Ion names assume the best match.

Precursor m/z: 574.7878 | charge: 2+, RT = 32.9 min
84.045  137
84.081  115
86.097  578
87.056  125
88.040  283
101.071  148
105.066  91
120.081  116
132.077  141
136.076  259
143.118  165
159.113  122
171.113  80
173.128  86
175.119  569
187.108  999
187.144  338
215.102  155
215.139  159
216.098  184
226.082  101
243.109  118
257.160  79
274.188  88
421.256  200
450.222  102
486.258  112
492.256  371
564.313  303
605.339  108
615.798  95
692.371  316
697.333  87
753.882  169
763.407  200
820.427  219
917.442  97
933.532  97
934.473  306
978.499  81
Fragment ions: {"175.119": "y1 +R", "274.188": "y2 +V", "421.256": "y3 +F", "564.313": "y4 +E[Methyl]", "692.371": "y5 +Q", "820.427": "y6 +Q", "934.473": "y7 +N", "215.102": "b2 +DV", "257.160": "y2-17", "917.442": "y7-17", "88.040": "a1", "187.108": "a2", "243.109": "int(NQ)", "84.045": "imm. Q-17", "87.056": "imm. N", "101.071": "imm. Q", "120.081": "imm. F"}
Peptide call: DVNQQE[Methyl]FVR [probable]
Modifications: methylation on E6
Elemental formula: C49H77N15O17
Error: -1.0 ppm
Bond coverage: 7 of 8
Protein match: Small ribosomal subunit protein eS19 (RPS19, P39019)
Organism: Homo sapiens
Order not fixed by the main ion series: D1-V2

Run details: Material from Homo sapiens was analysed. Cleavage enzyme: trypsin. The spectra come from Q Exactive HF, and fragmentation was by HCD.